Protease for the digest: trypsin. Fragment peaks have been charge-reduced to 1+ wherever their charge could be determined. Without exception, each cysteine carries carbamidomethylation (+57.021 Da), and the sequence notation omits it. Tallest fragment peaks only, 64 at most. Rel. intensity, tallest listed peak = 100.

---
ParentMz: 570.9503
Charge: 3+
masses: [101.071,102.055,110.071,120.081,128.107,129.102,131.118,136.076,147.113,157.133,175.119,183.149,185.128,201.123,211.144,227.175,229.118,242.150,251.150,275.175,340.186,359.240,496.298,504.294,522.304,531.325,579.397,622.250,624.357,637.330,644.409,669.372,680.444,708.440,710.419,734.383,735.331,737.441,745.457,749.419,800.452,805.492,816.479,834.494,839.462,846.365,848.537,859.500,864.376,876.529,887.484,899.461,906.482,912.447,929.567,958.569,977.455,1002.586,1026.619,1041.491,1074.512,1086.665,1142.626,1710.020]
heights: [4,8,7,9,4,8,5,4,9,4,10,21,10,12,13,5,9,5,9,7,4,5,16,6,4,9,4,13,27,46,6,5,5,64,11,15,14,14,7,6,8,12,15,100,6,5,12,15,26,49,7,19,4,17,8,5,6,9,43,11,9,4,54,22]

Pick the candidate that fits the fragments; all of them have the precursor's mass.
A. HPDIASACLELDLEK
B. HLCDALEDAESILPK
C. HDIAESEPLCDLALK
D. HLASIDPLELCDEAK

Select D (HLASIDPLELCDEAK).

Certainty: 0.99
Peak identities:
102.055 immonium E
110.071 immonium H
129.102 y1-H2O
147.113 y1
201.123 y2-NH3
251.150 b2
504.294 b5-H2O
522.304 b5
622.250 y5
637.330 b6
734.383 b7
735.331 y6
846.365 y7-H2O
864.376 y7
977.455 y8
1074.512 y9